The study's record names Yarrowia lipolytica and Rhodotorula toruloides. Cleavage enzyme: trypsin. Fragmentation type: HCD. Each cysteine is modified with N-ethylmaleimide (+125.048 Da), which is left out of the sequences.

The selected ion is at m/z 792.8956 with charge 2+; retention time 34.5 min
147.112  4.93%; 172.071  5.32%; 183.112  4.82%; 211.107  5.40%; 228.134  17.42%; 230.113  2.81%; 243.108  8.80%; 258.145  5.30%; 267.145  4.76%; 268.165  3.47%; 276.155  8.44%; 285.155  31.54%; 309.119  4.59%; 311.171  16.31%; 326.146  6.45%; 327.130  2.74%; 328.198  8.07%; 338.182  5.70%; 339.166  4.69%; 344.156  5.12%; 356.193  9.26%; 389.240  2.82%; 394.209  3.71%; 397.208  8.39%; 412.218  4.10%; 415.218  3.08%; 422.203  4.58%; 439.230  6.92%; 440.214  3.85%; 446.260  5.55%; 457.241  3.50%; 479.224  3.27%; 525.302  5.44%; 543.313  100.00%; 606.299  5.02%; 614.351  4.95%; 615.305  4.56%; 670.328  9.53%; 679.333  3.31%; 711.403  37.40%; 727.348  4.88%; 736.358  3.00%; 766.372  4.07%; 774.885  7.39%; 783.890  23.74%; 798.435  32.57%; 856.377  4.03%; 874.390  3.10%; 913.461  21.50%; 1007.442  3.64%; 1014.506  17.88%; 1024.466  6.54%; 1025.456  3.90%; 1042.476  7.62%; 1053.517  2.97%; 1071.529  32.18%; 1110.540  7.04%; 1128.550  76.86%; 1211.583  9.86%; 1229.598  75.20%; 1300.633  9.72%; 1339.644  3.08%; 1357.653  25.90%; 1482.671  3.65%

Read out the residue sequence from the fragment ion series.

Precursor neutral mass is 1583.777 Da (m/z 792.8956, charge state 2+).

y series, read from the C-terminus, starting from water plus a proton (19.018):
y1 147.112: +128.094 = K
y2 276.155: +129.043 = E
y3 389.240: +113.085 = L/I
y4 446.260: +57.020 = G
y5 543.313: +97.053 = P
y6 614.351: +71.038 = A
y7 711.403: +97.052 = P
y8 798.435: +87.032 = S
y9 913.461: +115.026 = D
y10 1014.506: +101.045 = T
y11 1071.529: +57.023 = G
y12 1128.550: +57.021 = G
y13 1229.598: +101.048 = T
y14 1300.633: +71.035 = A
y15 1357.653: +57.020 = G
From the last y ion to the intact peptide (MH+): 227.13 = possibly A + R, or L/I + N, or Q + V (order not shown)

Stepping through the b ions from the N-terminus, beginning from a proton (1.007):
b2 228.134: +227.127 = possibly A + R, or L/I + N, or Q + V (order not shown)
b3 285.155: +57.021 = G
b4 356.193: +71.038 = A
b5 457.241: +101.048 = T
b(n) 874.390: +417.149 = an open gap
b(n) 1042.476: +168.086 = possibly A + P (order not shown)

Partial sequence: <227.127>GATGGTDSPAPGLEK. L = Leu or Ile.

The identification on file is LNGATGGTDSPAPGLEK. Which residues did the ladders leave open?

LN weighs 227.127, for the gap of 227.127.
Peptide mass: 1583.779 Da (calculated).

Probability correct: 99%
Peak annotations: y1+ at 147.112; y2+ at 276.155; y3+ at 389.240; y4+ at 446.260; y5+ at 543.313; y6+ at 614.351; y7+ at 711.403; y8+ at 798.435; y9+ at 913.461; y10+ at 1014.506; y11+ at 1071.529; y12+ at 1128.550; y13+ at 1229.598; y13++ at 615.305; y14+ at 1300.633; y15+ at 1357.653; y15++ at 679.333; y16++ at 736.358; b2+ at 228.134; b3+ at 285.155; b4+ at 356.193; b5+ at 457.241; b10+ at 874.390; b12+ at 1042.476; y2-H2O+ at 258.145; y5-H2O+ at 525.302; y11-H2O+ at 1053.517; y12-H2O+ at 1110.540; y13-H2O+ at 1211.583; y13-H2O++ at 606.299; y15-H2O+ at 1339.644; y15-H2O++ at 670.328; y16-H2O++ at 727.348; b2-NH3+ at 211.107; b3-H2O+ at 267.145; b4-H2O+ at 338.182; b4-NH3+ at 339.166; b5-H2O+ at 439.230; b5-NH3+ at 440.214; b10-H2O+ at 856.377; b12-H2O+ at 1024.466; b12-NH3+ at 1025.456; a4+ at 328.198; precursor-H2O++ at 783.890; int. NG at 172.071; int. GAT at 230.113; int. NGA at 243.108; int. PGL at 268.165; int. NGAT at 344.156; int. PGLE at 397.208